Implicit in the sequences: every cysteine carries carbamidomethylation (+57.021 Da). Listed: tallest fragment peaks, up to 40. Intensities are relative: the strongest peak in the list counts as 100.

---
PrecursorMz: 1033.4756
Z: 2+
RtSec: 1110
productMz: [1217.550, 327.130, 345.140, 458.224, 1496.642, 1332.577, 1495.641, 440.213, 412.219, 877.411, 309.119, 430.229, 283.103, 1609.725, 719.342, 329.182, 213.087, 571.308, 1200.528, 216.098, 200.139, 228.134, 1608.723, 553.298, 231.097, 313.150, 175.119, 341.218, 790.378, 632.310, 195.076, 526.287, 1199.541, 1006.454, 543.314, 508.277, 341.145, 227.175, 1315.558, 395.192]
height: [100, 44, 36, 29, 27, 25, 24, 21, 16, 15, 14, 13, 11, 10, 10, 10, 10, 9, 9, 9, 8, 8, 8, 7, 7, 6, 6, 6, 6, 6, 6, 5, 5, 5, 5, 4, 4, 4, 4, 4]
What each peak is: 175.119: y1, 632.310: y5, 719.342: y6, 790.378: y7, 877.411: y8, 1006.454: y9, 1217.550: y11, 1332.577: y12, 1495.641: y13, 1608.723: y14, 231.097: b2, 345.140: b3, 458.224: b4, 571.308: b5, 1199.541: y11-H2O, 1200.528: y11-NH3, 1315.558: y12-NH3, 213.087: b2-H2O, 327.130: b3-H2O, 440.213: b4-H2O, 553.298: b5-H2O, 430.229: a4, 543.314: a5, 200.139: NL-CO internal, 216.098: TN internal, 227.175: LL internal, 228.134: NL internal, 329.182: TNL internal, 341.145: PNE internal, 341.218: NLL internal, 1496.642: y13 M+1, 1609.725: y14 M+1
Peptide matches:
* ETNLLYDPNESASSNQQR (prob. 99%)
PTMs: none; Molecular formula: C84H132N26O35; Calculated monoisotopic mass: 2064.9348 Da; Intensity explained: 88%; Bond coverage: 12 of 17; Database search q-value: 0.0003; Measured neutral mass: 2064.937 Da

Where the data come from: The proteins underwent trypsin digestion. MS instrument: Q Exactive | fragmentation: HCD.